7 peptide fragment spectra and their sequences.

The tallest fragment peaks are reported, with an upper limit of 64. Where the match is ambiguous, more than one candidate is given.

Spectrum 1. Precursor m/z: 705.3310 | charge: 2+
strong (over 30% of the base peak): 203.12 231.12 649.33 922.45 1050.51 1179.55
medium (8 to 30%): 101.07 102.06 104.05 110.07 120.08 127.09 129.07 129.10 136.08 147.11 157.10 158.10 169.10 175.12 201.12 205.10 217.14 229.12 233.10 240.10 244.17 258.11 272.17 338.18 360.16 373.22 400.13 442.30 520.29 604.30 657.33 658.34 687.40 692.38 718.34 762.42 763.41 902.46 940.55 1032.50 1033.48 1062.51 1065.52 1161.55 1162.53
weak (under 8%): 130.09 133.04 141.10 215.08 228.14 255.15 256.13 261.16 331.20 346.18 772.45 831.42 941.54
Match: MVEQC(+57.02)LEFTPR 99%
Modified residues: carbamidomethylation on C5
Labelled peaks:
  175.12 y1
  272.17 y2
  373.22 y3
  520.29 y4
  649.33 y5
  762.42 y6
  922.45 y7
  1050.51 y8
  1179.55 y9
  231.12 b2
  360.16 b3
  255.15 y2-NH3
  1032.50 y8-H2O
  1033.48 y8-NH3
  1161.55 y9-H2O
  203.12 a2
  201.12 int. VE-CO
  229.12 int. VE
  240.10 int. EQ-H2O
  258.11 int. EQ
  101.07 imm Q
  102.06 imm E
  104.05 imm M
  120.08 imm F
  133.04 imm C(cam)

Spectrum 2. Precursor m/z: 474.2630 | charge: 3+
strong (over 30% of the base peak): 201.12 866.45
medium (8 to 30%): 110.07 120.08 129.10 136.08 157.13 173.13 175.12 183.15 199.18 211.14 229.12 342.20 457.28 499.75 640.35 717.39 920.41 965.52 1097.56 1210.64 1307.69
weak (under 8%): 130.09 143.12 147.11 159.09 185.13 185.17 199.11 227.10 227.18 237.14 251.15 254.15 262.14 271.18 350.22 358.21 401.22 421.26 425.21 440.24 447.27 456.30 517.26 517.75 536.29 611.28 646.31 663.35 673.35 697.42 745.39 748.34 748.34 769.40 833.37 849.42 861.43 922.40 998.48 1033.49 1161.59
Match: LPLVHLHWYDK 99%
Modified residues: none
Protein match: N5-carboxyaminoimidazole ribonucleotide synthase (purK, A0A330G8Z4)
Protein positions: 297-307
Labelled peaks:
  147.11 y1
  262.14 y2
  425.21 y3
  611.28 y4
  748.34 y5
  861.43 y6
  998.48 y7
  499.75 y7++
  1097.56 y8
  1210.64 y9
  1307.69 y10
  211.14 b2
  129.10 y1-H2O
  130.09 y1-NH3
  183.15 a2
  350.22 int. LVH
  447.27 int. PLVH
  697.42 int. PLVHLH
  110.07 imm H
  136.08 imm Y
  159.09 imm W

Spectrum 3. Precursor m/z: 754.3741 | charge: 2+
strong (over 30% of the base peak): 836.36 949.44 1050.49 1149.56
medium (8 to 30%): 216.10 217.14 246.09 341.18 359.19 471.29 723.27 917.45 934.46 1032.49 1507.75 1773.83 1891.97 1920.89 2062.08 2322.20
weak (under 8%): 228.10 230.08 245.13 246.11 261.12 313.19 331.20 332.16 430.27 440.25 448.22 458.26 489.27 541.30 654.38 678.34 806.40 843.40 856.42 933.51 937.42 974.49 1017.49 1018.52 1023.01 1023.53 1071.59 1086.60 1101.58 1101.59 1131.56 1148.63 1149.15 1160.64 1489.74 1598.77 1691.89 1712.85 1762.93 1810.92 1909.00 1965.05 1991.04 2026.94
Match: TGSIVTLLC(+57.02)DSGER 99%
Modified residues: carbamidomethylation on C9
Labelled peaks:
  448.22 y4
  723.27 y6
  836.36 y7
  949.44 y8
  1050.49 y9
  1149.56 y10
  246.11 b3
  359.19 b4
  458.26 b5
  1032.49 y9-H2O
  1131.56 y10-H2O
  228.10 b3-H2O
  341.18 b4-H2O
  440.25 b5-H2O
  541.30 b6-H2O
  654.38 b7-H2O
  331.20 a4
  430.27 a5
  1507.75 p

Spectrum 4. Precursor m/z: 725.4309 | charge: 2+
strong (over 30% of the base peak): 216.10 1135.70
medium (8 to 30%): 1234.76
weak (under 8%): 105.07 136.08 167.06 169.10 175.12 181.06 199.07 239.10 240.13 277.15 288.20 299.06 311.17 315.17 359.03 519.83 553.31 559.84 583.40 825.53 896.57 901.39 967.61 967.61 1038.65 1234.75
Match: SQVPAAANKPVVLR 99%
Modified residues: none
Protein match: 3-hydroxy-5-phosphonooxypentane-2,4-dione thiolase (lsrF, A0A7H8UDP2)
Protein positions: 94-107
Labelled peaks:
  175.12 y1
  288.20 y2
  583.40 y5
  825.53 y7
  896.57 y8
  967.61 y9
  1038.65 y10
  519.83 y10++
  1135.70 y11
  1234.76 y12
  216.10 b2
  315.17 b3
  559.84 y11-NH3++
  199.07 b2-NH3
  169.10 int. PA
  240.13 int. PAA
  311.17 int. PAAA
  553.31 int. PAAANK

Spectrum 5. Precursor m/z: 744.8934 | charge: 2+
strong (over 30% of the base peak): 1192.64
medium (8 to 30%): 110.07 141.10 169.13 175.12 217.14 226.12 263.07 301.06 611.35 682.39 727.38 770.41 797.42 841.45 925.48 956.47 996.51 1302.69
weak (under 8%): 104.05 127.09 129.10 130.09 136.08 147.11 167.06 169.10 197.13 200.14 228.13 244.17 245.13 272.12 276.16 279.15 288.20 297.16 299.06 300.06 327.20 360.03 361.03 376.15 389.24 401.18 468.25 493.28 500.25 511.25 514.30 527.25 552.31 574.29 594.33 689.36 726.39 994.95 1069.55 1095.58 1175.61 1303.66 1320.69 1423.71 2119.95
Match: APQPVAQDAPPELR 99%
Modified residues: none
Labelled peaks:
  175.12 y1
  288.20 y2
  514.30 y4
  611.35 y5
  682.39 y6
  797.42 y7
  925.48 y8
  996.51 y9
  1095.58 y10
  1192.64 y11
  1320.69 y12
  169.10 b2
  297.16 b3
  493.28 b5
  594.33 y5-NH3
  1175.61 y11-NH3
  1302.69 y12-H2O
  1303.66 y12-NH3
  279.15 b3-H2O
  141.10 a2
  169.13 int. PV-CO
  197.13 int. PV
  226.12 int. PQ
  511.25 int. PVAQD

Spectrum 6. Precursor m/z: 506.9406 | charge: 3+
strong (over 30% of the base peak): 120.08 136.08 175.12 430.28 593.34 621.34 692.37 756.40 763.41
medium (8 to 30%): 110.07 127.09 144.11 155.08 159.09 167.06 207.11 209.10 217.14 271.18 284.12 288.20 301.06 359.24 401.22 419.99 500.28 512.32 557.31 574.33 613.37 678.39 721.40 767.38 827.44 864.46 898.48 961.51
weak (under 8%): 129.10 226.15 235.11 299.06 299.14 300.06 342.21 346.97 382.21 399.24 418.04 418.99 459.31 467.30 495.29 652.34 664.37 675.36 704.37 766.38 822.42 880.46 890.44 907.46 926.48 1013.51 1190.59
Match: HALEGIAAYYAALR 99%
Modified residues: none
Labelled peaks:
  175.12 y1
  288.20 y2
  359.24 y3
  430.28 y4
  593.34 y5
  756.40 y6
  827.44 y7
  898.48 y8
  209.10 b2
  621.34 b6
  692.37 b7
  763.41 b8
  382.21 b8++
  926.48 b9
  271.18 y2-NH3
  342.21 y3-NH3
  664.37 a7
  207.11 int. AY-CO
  235.11 int. AY
  110.07 imm H
  136.08 imm Y

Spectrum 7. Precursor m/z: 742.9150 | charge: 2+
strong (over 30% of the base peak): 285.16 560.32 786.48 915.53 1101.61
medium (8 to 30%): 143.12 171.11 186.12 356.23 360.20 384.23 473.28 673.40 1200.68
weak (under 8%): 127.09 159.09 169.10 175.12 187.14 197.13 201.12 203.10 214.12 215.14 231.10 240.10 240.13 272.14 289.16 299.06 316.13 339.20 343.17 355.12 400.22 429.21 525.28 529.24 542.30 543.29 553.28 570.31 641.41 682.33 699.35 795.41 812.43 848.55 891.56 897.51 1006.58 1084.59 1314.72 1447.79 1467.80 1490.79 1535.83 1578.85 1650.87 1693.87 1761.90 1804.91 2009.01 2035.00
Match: GINVWELISLANR 99%
Modified residues: none
Labelled peaks:
  175.12 y1
  289.16 y2
  360.20 y3
  473.28 y4
  560.32 y5
  673.40 y6
  786.48 y7
  915.53 y8
  1101.61 y9
  1200.68 y10
  1314.72 y11
  171.11 b2
  285.16 b3
  384.23 b4
  570.31 b5
  699.35 b6
  812.43 b7
  272.14 y2-NH3
  343.17 y3-NH3
  542.30 y5-H2O
  543.29 y5-NH3
  897.51 y8-H2O
  1084.59 y9-NH3
  553.28 b5-NH3
  682.33 b6-NH3
  795.41 b7-NH3
  143.12 a2
  356.23 a4
  186.12 int. NV-CO
  201.12 int. IS
  214.12 int. NV
  316.13 int. WE
  429.21 int. WEL
  529.24 int. NVWE
  159.09 imm W

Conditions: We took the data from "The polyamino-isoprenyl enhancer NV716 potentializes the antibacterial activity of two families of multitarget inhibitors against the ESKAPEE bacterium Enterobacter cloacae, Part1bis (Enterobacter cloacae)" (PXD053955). This one is from Enterobacter cloacae. Cleaved with trypsin. Recorded on Q Exactive Plus. Note that fragments of known charge are reported as if singly charged.